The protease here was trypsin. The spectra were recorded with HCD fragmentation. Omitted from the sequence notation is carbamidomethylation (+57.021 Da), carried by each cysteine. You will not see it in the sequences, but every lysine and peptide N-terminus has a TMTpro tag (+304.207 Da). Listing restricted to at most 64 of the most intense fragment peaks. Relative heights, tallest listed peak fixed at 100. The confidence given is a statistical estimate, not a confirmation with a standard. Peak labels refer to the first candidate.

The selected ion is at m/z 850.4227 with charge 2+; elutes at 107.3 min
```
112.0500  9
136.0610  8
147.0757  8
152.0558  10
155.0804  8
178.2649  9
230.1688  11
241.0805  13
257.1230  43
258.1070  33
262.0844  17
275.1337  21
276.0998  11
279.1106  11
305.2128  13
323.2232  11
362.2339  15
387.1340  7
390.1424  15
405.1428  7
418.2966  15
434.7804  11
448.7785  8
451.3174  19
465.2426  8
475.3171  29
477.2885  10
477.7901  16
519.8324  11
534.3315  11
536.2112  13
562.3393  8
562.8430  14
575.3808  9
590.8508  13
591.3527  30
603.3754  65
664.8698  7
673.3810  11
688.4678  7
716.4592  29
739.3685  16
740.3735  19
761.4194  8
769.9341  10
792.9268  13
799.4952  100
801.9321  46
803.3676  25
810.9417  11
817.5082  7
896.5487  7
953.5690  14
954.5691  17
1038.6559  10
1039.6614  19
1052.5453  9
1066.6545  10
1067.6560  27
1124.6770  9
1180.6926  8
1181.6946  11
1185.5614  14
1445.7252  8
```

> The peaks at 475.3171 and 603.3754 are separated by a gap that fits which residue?
Taking the difference yields 128.0583, in agreement with glutamine (Q), residue mass 128.0586.

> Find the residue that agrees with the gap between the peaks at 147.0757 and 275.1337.
Gap: 128.0580 | Match: glutamine (Q) | Residue mass: 128.0586

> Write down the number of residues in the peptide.
It has 13 residues.

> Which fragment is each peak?
| m/z | ion |
|---|---|
| 147.08 | y1 |
| 275.13 | y2 |
| 536.21 | y5 |
| 803.37 | y8 |
| 362.23 | b1 |
| 475.32 | b2 |
| 603.38 | b3 |
| 716.46 | b4 |
| 257.12 | y2-H2O |
| 258.11 | y2-NH3 |
| 405.14 | y3-NH3 |
| 739.37 | y8-CH4SO |
| 799.50 | b5-H3PO4 |
| 896.55 | b6-H3PO4 |
| 953.57 | b7-H3PO4 |
| 1066.65 | b8-H3PO4 |
| 1180.69 | b10-H3PO4 |
| 575.38 | a3 |
| 688.47 | a4 |
| 262.08 | internal-GGM(ox) |
| 390.14 | internal-GGM(ox)Q |
| 305.21 | whole tag |
| 1181.69 | b10-H3PO4 iso1 |

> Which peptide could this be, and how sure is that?
GLQLT(ph)PGIGGM(ox)QQ
Conf.: 99%

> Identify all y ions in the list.
y1, y2, y5 and y8.

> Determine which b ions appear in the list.
b1, b2, b3 and b4.

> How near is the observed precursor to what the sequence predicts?
theoretical_mz=850.4241; error=-1.7 ppm.

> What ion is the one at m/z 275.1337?
m/z 275.1337 corresponds to y2, i.e. the last 2 residues (QQ), charge 1+.